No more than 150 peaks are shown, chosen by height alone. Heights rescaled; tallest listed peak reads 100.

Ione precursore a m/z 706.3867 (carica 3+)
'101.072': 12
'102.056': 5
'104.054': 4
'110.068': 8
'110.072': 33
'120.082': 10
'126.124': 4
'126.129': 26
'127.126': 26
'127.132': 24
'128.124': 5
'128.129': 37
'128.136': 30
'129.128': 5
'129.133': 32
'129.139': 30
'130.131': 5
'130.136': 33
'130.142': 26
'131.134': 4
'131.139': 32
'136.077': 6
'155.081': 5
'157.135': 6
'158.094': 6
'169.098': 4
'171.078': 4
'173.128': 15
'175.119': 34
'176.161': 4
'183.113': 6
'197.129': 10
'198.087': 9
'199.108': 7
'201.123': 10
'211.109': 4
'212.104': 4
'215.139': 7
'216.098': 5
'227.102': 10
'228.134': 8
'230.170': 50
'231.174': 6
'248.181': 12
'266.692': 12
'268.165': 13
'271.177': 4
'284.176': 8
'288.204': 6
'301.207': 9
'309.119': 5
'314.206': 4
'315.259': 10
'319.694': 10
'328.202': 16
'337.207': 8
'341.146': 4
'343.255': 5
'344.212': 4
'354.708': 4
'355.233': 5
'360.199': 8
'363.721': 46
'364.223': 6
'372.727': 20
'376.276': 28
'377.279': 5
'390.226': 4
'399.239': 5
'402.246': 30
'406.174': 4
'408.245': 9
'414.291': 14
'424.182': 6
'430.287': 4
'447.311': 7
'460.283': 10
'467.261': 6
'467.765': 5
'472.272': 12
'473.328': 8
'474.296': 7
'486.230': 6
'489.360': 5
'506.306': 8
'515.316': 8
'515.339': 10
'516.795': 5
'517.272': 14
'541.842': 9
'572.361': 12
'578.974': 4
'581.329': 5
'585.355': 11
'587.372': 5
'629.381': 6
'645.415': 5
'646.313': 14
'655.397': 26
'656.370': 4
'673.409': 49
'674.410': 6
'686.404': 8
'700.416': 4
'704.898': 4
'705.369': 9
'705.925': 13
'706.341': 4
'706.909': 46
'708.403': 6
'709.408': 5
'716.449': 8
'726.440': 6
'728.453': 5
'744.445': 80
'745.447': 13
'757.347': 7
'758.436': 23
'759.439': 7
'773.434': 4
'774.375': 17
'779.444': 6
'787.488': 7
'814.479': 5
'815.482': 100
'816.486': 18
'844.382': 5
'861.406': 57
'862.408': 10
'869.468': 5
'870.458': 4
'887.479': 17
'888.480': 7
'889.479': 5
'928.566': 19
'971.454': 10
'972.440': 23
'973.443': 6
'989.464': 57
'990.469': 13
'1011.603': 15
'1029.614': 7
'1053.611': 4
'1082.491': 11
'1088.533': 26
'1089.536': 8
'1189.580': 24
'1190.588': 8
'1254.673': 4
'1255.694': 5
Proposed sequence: [TMT6plex]-ALTGTAALTVQSQEDNLR - almost certain
Molecular formula: C86[13C]4H154N25[15N]O32
Calculated monoisotopic mass: 2116.1327 Da
Precursor error: +2.6 ppm
Backbone bonds with an ion: 17 of 17
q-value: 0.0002
Organism: Rattus norvegicus
Order taken from the database: none
Ion assignments: 101.072 -> Imm-Q; 102.056 -> Imm-E; 126.124 -> reporter; 126.129 -> reporter; 127.126 -> reporter; 127.132 -> reporter; 128.124 -> reporter; 128.129 -> reporter; 128.136 -> reporter; 129.128 -> reporter; 129.133 -> reporter; 129.139 -> reporter; 130.131 -> reporter; 130.136 -> reporter; 130.142 -> reporter; 131.134 -> reporter; 131.139 -> reporter; 158.094 -> y1-NH3; 173.128 -> internal-TV-CO; 175.119 -> y1; 183.113 -> internal-TV-H2O; 197.129 -> internal-LT-H2O; 198.087 -> internal-QS-H2O; 201.123 -> internal-TV; 215.139 -> internal-LT; 216.098 -> internal-QS; 228.134 -> internal-VQ; 230.170 -> tag ion; 231.174 -> tag ion isotope; 271.177 -> y2-NH3; 288.204 -> y2; 301.207 -> b1; 314.206 -> internal-LTV; 402.246 -> y3; 414.291 -> b2; 486.230 -> y8-H2O++; 515.339 -> b3; 517.272 -> y4; 572.361 -> b4; 645.415 -> a5; 646.313 -> y5; 655.397 -> b5-H2O; 673.409 -> b5; 674.410 -> b5 isotope; 716.449 -> a6; 726.440 -> b6-H2O; 744.445 -> b6; 745.447 -> b6 isotope; 757.347 -> y6-NH3; 774.375 -> y6; 787.488 -> a7; 815.482 -> b7; 816.486 -> b7 isotope; 844.382 -> y7-NH3; 861.406 -> y7; 862.408 -> y7 isotope; 928.566 -> b8; 971.454 -> y8-H2O; 972.440 -> y8-NH3; 973.443 -> y8-NH3 isotope; 989.464 -> y8; 990.469 -> y8 isotope; 1011.603 -> b9-H2O; 1029.614 -> b9; 1088.533 -> y9; 1089.536 -> y9 isotope; 1189.580 -> y10; 1190.588 -> y10 isotope

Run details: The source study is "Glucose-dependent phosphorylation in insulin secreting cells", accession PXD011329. Organism(s): Rattus norvegicus. RIPA lysis, TCEP reduction, iodoacetamide alkylation, methanol/chloroform precipitation, trypsin/LysC digestion, TMT10plex labelling and pooling, TiO2 phosphopeptide enrichment; nano RP-LC MS/MS on an LTQ Orbitrap Elite with C18 PepMap columns. Sample conditions: strain: INS-1E; material: cell lysate; medium: Krebs-Ringer bicarbonate HEPES buffer; extract: TiO2 phosphopeptide-enriched; multiplexed conditions: high glucose 16.7 mM and low glucose 2.5 mM at 5, 30 and 60 min. The digest was prepared with trypsin. Acquisition instrument: LTQ Orbitrap Elite.